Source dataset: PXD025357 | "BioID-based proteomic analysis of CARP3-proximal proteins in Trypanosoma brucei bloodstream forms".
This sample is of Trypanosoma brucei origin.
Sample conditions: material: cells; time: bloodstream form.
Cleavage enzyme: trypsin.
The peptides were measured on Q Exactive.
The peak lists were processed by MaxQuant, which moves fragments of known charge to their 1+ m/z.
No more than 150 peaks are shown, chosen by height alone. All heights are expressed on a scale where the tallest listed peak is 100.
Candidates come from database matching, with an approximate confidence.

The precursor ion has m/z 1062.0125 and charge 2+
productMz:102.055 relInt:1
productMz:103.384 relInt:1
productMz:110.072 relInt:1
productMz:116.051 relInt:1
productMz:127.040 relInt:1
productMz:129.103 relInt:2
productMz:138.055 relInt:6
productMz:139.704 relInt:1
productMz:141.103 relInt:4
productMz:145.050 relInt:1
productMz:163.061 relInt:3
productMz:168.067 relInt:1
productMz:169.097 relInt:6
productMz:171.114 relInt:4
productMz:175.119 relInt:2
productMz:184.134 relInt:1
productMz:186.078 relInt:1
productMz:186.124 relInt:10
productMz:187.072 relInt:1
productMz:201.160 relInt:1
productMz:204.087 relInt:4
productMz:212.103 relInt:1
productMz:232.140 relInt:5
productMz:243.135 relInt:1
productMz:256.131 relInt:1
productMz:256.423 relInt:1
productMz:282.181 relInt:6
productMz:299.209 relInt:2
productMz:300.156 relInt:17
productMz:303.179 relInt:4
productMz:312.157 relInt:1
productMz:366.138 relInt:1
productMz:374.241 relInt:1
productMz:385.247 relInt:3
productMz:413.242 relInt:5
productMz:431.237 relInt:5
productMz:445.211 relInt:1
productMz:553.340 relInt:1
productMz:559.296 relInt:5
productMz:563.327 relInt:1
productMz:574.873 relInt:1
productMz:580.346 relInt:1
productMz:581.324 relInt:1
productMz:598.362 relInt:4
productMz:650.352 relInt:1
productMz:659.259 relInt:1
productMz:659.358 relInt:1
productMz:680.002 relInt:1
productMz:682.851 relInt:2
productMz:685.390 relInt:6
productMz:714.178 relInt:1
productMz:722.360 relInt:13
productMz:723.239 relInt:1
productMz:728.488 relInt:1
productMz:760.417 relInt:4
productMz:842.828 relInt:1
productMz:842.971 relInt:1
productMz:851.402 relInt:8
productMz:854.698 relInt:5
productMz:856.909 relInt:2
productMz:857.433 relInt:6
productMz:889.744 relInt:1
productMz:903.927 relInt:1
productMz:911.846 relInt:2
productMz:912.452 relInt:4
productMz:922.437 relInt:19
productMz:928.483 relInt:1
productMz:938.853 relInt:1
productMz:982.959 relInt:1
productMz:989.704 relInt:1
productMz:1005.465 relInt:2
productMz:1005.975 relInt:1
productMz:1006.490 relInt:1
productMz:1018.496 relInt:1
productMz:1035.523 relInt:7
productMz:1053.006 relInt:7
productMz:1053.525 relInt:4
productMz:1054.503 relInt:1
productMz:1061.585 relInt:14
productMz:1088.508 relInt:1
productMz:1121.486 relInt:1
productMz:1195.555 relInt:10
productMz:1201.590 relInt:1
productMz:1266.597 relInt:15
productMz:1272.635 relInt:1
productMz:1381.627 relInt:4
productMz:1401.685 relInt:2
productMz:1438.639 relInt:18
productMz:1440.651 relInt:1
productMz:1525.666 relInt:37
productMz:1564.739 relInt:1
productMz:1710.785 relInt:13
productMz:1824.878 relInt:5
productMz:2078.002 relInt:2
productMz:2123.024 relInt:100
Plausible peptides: {"IGELK(cam)SGDAC(cam)IAEYQQAGR": 0.90}
Mods: carbamidomethylation on K5 and carbamidomethylation on C10 | Molecular formula: C88H143N27O32S | Explained intensity: 76% | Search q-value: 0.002 | Source protein: Bifunctional ligase/repressor BirA (birA, P06709) | Residues: 98-116 | Species: Escherichia coli | Neutral mass: 2122.010 Da | Residues the ladder does not order: none
Interpreted peaks:
175.119 → y(1)
232.140 → y(2)
303.179 → y(3)
431.237 → y(4)
559.296 → y(5)
722.360 → y(6)
851.402 → y(7)
922.437 → y(8)
1035.523 → y(9)
1195.555 → y(10)
1266.597 → y(11)
1381.627 → y(12)
1438.639 → y(13)
1525.666 → y(14)
1710.785 → y(15)
912.452 → y(16)(2+)
1005.465 → y(18)(2+)
171.114 → b(2)
300.156 → b(3)
413.242 → b(4)
598.362 → b(5)
685.390 → b(6)
857.433 → b(8)
928.483 → b(9)
1088.508 → b(10)
1201.590 → b(11)
1272.635 → b(12)
1401.685 → b(13)
1564.739 → b(14)
1018.496 → y(9)-NH3
903.927 → y(16)-NH3(2+)
580.346 → b(5)-H2O
581.324 → b(5)-NH3
385.247 → a(4)
1053.006 → precursor-H2O(2+)
2123.024 → precursor
187.072 → int(GE)
243.135 → int(EL)
299.209 → int(LK(cam))
102.055 → Imm-E
1005.975 → y(18)(2+) M+1